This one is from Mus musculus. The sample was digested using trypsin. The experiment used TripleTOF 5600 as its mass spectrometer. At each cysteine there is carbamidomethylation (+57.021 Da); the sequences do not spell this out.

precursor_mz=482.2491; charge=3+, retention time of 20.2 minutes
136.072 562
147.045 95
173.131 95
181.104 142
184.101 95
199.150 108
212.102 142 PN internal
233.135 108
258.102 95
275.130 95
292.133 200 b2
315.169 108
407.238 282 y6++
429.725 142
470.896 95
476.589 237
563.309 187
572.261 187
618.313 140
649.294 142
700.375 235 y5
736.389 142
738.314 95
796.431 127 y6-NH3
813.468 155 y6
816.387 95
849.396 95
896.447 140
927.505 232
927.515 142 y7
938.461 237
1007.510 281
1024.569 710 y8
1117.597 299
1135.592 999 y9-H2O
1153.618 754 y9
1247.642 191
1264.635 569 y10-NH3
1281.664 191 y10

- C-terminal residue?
  Residue: lysine (K).

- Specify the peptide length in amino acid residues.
  The peptide has 11 residues.

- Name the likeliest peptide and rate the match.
  YQEPNLHRPYK (confidence 0.99)

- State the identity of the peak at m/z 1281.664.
  m/z 1281.664 is assigned as y10, that is, the last 10 residues (QEPNLHRPYK), charge 1+.

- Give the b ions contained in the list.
  b2.